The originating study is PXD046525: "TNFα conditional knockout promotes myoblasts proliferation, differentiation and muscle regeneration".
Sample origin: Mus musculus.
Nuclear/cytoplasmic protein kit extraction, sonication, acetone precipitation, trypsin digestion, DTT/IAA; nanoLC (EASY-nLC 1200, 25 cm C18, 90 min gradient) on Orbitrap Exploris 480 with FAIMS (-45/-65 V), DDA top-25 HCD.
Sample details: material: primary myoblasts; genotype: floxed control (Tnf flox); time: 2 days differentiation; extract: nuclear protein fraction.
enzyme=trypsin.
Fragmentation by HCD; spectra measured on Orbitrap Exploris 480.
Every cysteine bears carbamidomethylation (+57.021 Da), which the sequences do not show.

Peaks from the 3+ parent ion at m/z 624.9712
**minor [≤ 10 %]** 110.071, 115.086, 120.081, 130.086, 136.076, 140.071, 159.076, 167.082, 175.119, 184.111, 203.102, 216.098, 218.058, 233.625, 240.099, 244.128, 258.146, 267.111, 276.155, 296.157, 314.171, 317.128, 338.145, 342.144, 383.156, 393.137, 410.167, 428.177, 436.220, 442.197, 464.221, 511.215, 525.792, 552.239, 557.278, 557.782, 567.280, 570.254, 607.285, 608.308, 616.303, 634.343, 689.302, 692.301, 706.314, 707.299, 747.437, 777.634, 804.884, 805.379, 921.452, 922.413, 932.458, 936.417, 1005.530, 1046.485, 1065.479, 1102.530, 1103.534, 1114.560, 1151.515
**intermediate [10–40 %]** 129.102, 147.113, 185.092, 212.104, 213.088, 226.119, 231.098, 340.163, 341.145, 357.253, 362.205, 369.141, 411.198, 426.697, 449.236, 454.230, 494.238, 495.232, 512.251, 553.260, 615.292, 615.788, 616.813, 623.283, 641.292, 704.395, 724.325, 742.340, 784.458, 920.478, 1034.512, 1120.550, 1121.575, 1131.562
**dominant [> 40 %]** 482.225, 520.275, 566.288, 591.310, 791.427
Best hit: ETPQNATPNESLAASSQK
Posterior probability: 0.99
Also possible: none
Mods: none
Theoretical neutral mass: 1871.8861 Da
Error: +3.0 ppm
Bonds covered: 13 of 17
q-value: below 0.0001
Observed mass: 1871.892 Da
Residues the ladder does not order: E1-T2, P3-N5, S16-Q17
Labelled peaks:
147.113 y1
362.205 y3
449.236 y4
520.275 y5
591.310 y6
296.157 y6++
704.395 y7
791.427 y8
920.478 y9
1034.512 y10
1131.562 y11
566.288 y11++
616.813 y12++
231.098 b2
570.254 b5
641.292 b6
742.340 b7
129.102 y1-H2O
130.086 y1-NH3
258.146 y2-NH3
557.278 y11-H2O++
213.088 b2-H2O
552.239 b5-H2O
623.283 b6-H2O
724.325 b7-H2O
936.417 b9-NH3
203.102 a2
159.076 int. AS
184.111 int. PN-CO
212.104 int. PN
216.098 int. SQ
226.119 int. PQ
340.163 int. PQN
341.145 int. PNE
411.198 int. PQNA
428.177 int. PNES
442.197 int. TPNE
512.251 int. PQNAT
557.782 y11-H2O++ isotope